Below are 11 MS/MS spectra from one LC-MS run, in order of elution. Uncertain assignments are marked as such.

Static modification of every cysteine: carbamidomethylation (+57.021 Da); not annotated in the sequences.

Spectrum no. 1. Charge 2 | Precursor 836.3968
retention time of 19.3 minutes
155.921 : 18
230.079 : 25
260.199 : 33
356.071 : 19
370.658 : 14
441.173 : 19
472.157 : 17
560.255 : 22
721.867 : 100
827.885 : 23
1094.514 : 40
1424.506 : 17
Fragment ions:
721.87 → y12++
260.20 → y2+
230.08 → b2+
827.89 → parent-NH3++
441.17 → b4+
Suggested sequence: DNPNNDKNEELELK
Posterior probability: 0.60
Lower-ranked matches: something else [0.40]

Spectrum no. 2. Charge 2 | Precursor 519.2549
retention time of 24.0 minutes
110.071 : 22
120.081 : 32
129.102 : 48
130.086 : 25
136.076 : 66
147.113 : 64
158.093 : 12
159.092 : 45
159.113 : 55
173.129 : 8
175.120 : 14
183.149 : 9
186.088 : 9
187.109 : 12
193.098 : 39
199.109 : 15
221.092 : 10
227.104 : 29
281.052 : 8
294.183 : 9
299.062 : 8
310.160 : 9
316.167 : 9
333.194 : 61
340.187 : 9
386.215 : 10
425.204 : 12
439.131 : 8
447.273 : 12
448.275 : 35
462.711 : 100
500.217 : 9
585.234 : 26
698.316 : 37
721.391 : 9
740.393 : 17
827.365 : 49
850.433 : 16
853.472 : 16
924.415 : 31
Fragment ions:
462.71 → y7++
136.08 → imm. Y
147.11 → y1+
827.37 → y6+
129.10 → y1-H2O+
698.32 → y5+
924.42 → y7+
227.10 → internal PE
585.23 → y4+
130.09 → y1-NH3+
199.11 → internal PE-CO
425.20 → y3+
183.15 → a2+
340.19 → b3+
500.22 → internal PEIC
439.13 → internal CYD
Suggested sequence: LPEICYDK
Posterior probability: 0.99

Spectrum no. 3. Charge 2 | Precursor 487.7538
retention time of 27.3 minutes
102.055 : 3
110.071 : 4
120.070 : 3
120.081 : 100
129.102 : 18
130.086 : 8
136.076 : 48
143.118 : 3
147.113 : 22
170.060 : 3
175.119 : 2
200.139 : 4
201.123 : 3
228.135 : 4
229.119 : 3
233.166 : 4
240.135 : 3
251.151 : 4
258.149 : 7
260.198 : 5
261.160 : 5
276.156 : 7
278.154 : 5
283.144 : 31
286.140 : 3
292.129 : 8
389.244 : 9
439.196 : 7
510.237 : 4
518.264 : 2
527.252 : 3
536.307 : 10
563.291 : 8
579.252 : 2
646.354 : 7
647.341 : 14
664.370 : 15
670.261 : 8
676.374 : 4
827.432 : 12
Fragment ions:
120.08 → imm. F
136.08 → imm. Y
283.14 → a2+
147.11 → y1+
129.10 → y1-H2O+
664.37 → y5+
647.34 → y5-NH3+
827.43 → y6+
536.31 → y4+
389.24 → y3+
292.13 → internal YQ
130.09 → y1-NH3+
646.35 → y5-H2O+
439.20 → b3+
276.16 → y2+
258.15 → y2-H2O+
261.16 → internal FI
233.17 → internal FI-CO
102.06 → imm. E
518.26 → internal QFIE
Suggested sequence: FYQFIEK
Posterior probability: 0.99

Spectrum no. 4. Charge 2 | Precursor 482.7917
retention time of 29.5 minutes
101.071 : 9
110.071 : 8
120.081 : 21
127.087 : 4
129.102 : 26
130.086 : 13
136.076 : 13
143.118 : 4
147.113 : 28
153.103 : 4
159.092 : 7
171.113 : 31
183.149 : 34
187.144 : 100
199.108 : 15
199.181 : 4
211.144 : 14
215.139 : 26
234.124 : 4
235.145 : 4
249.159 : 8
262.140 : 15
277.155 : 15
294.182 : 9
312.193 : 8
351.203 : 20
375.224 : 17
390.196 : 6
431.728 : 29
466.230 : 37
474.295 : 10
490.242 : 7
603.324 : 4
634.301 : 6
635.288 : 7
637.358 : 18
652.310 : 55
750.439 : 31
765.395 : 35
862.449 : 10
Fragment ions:
187.14 → a2+
750.44 → y6+
147.11 → y1+
215.14 → b2+
129.10 → y1-H2O+
637.36 → y5+
375.22 → y3+
262.14 → y2+
130.09 → y1-NH3+
136.08 → imm. Y
474.30 → y4+
Suggested sequence: TLIYVIDK
Posterior probability: 0.99

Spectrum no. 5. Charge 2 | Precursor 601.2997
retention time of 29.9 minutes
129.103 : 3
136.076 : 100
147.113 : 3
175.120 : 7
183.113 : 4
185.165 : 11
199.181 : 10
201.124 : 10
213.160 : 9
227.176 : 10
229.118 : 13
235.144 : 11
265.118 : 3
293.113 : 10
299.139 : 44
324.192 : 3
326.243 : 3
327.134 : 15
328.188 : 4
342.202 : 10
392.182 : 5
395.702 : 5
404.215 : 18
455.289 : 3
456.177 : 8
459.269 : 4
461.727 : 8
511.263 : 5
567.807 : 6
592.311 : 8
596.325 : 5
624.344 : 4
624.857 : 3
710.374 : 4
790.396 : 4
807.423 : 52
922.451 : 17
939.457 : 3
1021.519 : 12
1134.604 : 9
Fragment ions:
136.08 → imm. Y
1021.52 → y9-NH3+
235.14 → a2+
592.31 → y5+
461.73 → y8-NH3++
392.18 → b3+
939.46 → y8+
129.10 → y1-H2O+
147.11 → y1+
Suggested sequence: YVEAFPFNSK
Posterior probability: 0.90
Likely co-fragmented peptide: YYEVILVDPNHNAVR, 3+, precursor 601.31. Ions: y1+ 175.12, b2+ 327.13, b3+ 456.18, y4+ 459.27, y5+ 596.33, y6+ 710.37, y7+ 807.42, y8+ 922.45, y10+ 1134.60

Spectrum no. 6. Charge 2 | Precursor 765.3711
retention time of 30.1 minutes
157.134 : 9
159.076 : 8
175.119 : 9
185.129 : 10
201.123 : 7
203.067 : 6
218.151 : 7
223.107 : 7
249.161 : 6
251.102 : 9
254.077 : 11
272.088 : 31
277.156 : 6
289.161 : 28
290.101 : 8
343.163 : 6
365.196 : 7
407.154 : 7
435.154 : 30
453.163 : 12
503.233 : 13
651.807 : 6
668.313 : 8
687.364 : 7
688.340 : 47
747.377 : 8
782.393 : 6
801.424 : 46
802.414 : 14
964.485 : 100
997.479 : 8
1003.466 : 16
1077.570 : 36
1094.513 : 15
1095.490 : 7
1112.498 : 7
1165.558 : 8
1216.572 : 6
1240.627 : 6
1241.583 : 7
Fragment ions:
964.49 → y8+
688.34 → y6+
801.42 → y7+
1077.57 → y9+
272.09 → b3-H2O+
435.15 → b4-H2O+
289.16 → y2+
453.16 → b4+
175.12 → y1+
251.10 → internal SY
290.10 → b3+
1241.58 → b11+
223.11 → internal SY-CO
277.16 → internal YI
203.07 → b2+
343.16 → internal NLD
1240.63 → y10+
249.16 → internal YI-CO
Suggested sequence: DSSYIYIGNLDNR
Posterior probability: 0.99

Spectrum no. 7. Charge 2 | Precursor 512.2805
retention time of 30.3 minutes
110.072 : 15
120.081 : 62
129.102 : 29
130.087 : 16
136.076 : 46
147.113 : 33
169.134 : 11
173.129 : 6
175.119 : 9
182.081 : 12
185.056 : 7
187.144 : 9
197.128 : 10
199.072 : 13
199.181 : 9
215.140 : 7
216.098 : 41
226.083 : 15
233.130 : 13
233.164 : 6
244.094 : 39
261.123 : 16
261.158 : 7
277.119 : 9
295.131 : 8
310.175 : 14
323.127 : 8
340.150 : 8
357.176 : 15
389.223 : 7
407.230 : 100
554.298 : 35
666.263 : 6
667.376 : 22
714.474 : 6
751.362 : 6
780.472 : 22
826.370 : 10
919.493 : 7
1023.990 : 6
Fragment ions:
407.23 → y3+
120.08 → imm. F
136.08 → imm. Y
216.10 → a2+
244.09 → b2+
554.30 → y4+
147.11 → y1+
129.10 → y1-H2O+
780.47 → y6+
667.38 → y5+
130.09 → y1-NH3+
261.12 → internal PY
226.08 → b2-H2O+
357.18 → b3+
310.18 → y2+
233.13 → internal PY-CO
340.15 → b3-NH3+
261.16 → internal LF
233.16 → internal LF-CO
Suggested sequence: NEILFPYK
Posterior probability: 0.99

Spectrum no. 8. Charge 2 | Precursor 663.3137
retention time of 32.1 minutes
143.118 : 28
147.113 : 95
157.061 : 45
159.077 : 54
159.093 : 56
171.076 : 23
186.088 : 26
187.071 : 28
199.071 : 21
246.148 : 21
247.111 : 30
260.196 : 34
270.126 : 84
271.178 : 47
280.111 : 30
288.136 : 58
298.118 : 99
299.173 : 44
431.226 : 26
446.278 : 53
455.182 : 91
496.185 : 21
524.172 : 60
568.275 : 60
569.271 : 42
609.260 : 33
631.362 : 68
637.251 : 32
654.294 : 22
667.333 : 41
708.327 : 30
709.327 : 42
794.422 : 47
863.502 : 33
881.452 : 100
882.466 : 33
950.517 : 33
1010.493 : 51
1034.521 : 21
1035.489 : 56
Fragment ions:
881.45 → y7+
298.12 → b2-H2O+
147.11 → y1+
631.36 → y5+
288.14 → a2+
159.09 → imm. W
446.28 → y3+
1010.49 → y8+
794.42 → y6+
260.20 → y2+
Suggested sequence: EWESYGQWLK
Posterior probability: 0.99

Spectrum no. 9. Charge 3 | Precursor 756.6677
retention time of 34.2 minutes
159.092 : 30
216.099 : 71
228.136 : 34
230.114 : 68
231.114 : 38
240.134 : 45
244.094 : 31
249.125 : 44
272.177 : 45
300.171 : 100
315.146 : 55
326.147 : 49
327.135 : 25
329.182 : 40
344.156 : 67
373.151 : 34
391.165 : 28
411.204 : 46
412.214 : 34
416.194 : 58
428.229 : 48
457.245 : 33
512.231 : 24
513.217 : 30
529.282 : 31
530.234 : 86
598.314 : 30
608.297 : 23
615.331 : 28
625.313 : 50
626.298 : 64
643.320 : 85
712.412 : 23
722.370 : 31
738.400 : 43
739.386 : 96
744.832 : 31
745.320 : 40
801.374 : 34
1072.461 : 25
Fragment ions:
249.13 → a2+
373.15 → b3-H2O+
801.37 → y14++
744.83 → y13++
391.17 → b3+
1072.46 → y9+
Suggested sequence: EFNEFISSLEDEAHQNACK
Posterior probability: 0.60
Lower-ranked matches: something else [0.40]

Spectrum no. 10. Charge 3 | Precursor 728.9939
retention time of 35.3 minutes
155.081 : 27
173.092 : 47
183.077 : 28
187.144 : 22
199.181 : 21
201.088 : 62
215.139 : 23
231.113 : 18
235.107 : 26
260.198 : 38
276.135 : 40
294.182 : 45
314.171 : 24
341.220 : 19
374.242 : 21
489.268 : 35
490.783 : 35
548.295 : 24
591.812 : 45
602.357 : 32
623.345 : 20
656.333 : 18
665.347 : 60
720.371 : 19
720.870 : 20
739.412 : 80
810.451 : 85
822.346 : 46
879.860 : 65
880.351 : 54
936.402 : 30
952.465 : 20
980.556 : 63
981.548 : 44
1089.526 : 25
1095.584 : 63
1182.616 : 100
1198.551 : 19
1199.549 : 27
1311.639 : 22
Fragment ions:
879.86 → y14++
201.09 → b2+
173.09 → a2+
822.35 → y13++
294.18 → y2+
183.08 → b2-H2O+
1089.53 → y9+
314.17 → b3+
952.47 → y8+
623.35 → y5+
Suggested sequence: EALLDSCFCHDVDSELFK
Posterior probability: 0.99

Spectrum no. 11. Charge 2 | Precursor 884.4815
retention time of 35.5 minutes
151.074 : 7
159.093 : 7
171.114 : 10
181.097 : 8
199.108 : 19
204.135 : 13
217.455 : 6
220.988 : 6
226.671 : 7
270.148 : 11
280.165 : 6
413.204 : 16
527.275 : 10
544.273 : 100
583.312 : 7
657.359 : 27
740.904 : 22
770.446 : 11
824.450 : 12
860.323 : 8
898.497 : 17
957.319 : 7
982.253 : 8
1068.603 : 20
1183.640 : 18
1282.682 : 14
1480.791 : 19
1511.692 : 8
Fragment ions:
544.27 → y5+
657.36 → y6+
740.90 → y14++
1068.60 → y10+
1480.79 → y14+
199.11 → internal PT
1183.64 → y11+
898.50 → y8+
413.20 → internal PTVD
1282.68 → y12+
204.14 → y2+
270.15 → b3-H2O+
770.45 → y7+
171.11 → internal GL
181.10 → internal PT-H2O
583.31 → y11-H2O++
Suggested sequence: SSLPTVDGLQILPNEGK
Posterior probability: 0.99

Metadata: Conditions of this sample: organism: Plasmodium falciparum; strain: NF54; extract: streptavidin pull-down of biotinylated proteins; method: nanoLC-MS/MS Orbitrap Exploris 480 DDA positive mode. Proteins were subjected to digestion with trypsin. Dissociation method: HCD.